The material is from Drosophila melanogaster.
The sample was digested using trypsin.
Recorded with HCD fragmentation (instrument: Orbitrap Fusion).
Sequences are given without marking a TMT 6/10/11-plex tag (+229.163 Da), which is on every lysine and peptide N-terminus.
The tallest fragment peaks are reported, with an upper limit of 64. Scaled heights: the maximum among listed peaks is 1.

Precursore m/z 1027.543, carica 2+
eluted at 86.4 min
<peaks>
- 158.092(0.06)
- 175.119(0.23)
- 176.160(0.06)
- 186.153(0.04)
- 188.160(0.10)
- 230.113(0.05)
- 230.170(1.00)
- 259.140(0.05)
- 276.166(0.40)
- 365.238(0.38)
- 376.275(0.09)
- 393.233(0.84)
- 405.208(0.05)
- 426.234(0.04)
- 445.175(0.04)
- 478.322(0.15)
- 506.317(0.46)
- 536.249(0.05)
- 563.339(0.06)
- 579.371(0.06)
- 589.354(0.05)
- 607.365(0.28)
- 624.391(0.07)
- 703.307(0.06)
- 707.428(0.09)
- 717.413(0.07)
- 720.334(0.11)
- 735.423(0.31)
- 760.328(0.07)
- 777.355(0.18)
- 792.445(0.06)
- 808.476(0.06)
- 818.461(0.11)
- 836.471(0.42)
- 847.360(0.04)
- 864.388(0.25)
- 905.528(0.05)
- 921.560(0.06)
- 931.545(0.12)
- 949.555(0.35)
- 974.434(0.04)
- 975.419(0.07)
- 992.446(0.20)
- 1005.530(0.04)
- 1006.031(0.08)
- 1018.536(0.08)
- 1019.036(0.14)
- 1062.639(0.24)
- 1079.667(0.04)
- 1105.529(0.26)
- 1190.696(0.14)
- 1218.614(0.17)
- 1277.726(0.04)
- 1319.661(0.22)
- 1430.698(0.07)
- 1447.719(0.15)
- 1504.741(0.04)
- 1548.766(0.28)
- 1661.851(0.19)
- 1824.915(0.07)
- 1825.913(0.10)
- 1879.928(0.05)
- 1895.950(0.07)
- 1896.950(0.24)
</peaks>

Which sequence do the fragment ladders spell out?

The precursor, m/z 1027.543 with charge state 2+, has neutral mass 2053.071 Da.

y-ion series, C-terminus onward, starting at 19.018 (water plus a proton):
y1 175.119: +156.101 = R
y2 276.166: +101.047 = T
y3 405.208: +129.042 = E
y4 536.249: +131.041 = M
y6 720.334: +184.085 = possibly P + S (order not shown)
y7 777.355: +57.021 = G
y8 864.388: +87.033 = S
y9 992.446: +128.058 = Q
y10 1105.529: +113.083 = L/I
y11 1218.614: +113.085 = L/I
y12 1319.661: +101.047 = T
y13 1447.719: +128.058 = Q
y14 1548.766: +101.047 = T
y15 1661.851: +113.085 = L/I
Step from the final y ion to the whole peptide (MH+): 392.23 = Y with the terminal +229.16

Start at 1.007 (a proton) and follow the b series from the N-terminus:
b1 393.233: +392.226 = Y with the terminal +229.16
b2 506.317: +113.084 = L/I
b3 607.365: +101.048 = T
b4 735.423: +128.058 = Q
b5 836.471: +101.048 = T
b6 949.555: +113.084 = L/I
b7 1062.639: +113.084 = L/I
b8 1190.696: +128.057 = Q
b9 1277.726: +87.030 = S

That gives YLTQTLLQSG[184.085 Da]METR; these steps do not settle the rest. Mass does not tell L from I, so L stands for either.

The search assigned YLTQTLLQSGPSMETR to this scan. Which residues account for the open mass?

The gap of 184.085 is PS, calculated 184.085.
Peptide mass: 2053.072 Da (calculated).

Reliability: 99%
Assigned peaks: y1 175.119; y2 276.166; y3 405.208; y4 536.249; y6 720.334; y7 777.355; y8 864.388; y9 992.446; y10 1105.529; y11 1218.614; y12 1319.661; y13 1447.719; y14 1548.766; y15 1661.851; b1 393.233; b2 506.317; b3 607.365; b4 735.423; b5 836.471; b6 949.555; b7 1062.639; b8 1190.696; b9 1277.726; y1-NH3 158.092; y2-NH3 259.140; y6-NH3 703.307; y7-NH3 760.328; y8-NH3 847.360; y9-H2O 974.434; y9-NH3 975.419; y13-NH3 1430.698; b3-H2O 589.354; b4-H2O 717.413; b5-H2O 818.461; b6-H2O 931.545; a1 365.238; a2 478.322; a3 579.371; a4 707.428; a5 808.476; a6 921.560; prec-H2O(2+) 1018.536; prec-NH3(2+) 1019.036; internal TQ 230.113; internal PSME 445.175; intact tag 230.170